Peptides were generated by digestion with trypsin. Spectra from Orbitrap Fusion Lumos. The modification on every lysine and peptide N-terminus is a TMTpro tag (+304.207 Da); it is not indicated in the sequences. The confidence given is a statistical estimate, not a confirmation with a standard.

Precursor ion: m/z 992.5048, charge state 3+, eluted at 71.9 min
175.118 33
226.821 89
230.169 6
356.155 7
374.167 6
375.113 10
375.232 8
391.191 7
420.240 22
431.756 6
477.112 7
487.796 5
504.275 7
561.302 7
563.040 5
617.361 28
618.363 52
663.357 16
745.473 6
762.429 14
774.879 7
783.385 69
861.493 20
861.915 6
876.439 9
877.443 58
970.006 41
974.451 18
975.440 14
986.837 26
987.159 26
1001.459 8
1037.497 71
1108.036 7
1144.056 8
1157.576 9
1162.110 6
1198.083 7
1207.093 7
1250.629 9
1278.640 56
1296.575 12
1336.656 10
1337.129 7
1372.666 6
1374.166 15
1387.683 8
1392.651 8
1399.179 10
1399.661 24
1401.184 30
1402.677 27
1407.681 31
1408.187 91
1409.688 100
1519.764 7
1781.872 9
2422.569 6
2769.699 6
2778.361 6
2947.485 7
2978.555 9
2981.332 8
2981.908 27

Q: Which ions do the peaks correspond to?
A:
ion	m/z
y1	175.118
y3	391.191
y4	504.275
y5	561.302
y9	1037.497
y12	1296.575
y14 2+	783.385
y18 2+	1001.459
y24 2+	1278.640
b1	420.240
b4	663.357
b5	762.429
b6	861.493
b16 2+	970.006
b23 2+	1336.656
b24 2+	1401.184
y3-NH3	374.167
y13-NH3	1392.651
y14-NH3 2+	774.879
y22-NH3 2+	1198.083
precursor-NH3 3+	986.837

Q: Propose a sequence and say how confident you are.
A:
#1 DGSVVVLGYTDRIGSDAYNQGLSER, 99%

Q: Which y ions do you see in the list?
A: y1, y3, y4, y5, y9, y12, y14, y18 and y24.